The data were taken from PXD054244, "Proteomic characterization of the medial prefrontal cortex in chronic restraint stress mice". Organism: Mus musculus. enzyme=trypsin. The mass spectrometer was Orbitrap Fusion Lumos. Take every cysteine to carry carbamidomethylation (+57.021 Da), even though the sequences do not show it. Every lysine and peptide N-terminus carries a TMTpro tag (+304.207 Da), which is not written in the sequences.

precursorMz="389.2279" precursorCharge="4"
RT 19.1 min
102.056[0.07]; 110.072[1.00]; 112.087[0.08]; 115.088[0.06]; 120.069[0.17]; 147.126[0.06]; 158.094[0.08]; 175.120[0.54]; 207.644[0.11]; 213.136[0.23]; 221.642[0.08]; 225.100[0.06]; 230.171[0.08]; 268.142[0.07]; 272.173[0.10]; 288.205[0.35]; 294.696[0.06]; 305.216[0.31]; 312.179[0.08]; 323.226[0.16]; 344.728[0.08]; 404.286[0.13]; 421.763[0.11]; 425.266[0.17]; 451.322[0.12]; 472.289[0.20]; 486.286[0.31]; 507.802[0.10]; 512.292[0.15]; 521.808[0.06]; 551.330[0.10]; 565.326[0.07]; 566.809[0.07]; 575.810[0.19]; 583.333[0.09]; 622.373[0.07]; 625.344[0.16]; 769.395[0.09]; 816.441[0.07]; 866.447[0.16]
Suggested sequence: VQRPGEASHLR
Estimated confidence: secure
Next best: none
Modified residues: only the fixed ones
Formula: C60[13C]7H113N21[15N]2O19
Calculated monoisotopic mass: 1552.8759 Da
Precursor error: +4.3 ppm
Matched intensity: 73%
Cleavages seen: 9 of 10
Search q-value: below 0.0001
Order taken from the database: Q2-R3
Peak assignments: 102.06 Imm-E, 110.07 Imm-H, 112.09 Imm-R-NH3, 158.09 y1-NH3+, 175.12 y1+, 213.14 y3++, 225.10 int SH, 288.21 y2+, 305.22 cleaved tag, 344.73 b3++, 404.29 b1+, 421.76 b5++, 425.27 y3+, 486.29 b6++, 512.29 y4+, 521.81 b7++, 565.33 b8++, 566.81 y10-H2O++, 575.81 y10++, 583.33 y5+, 625.34 b9-NH3++, 769.40 y7+, 866.45 y8+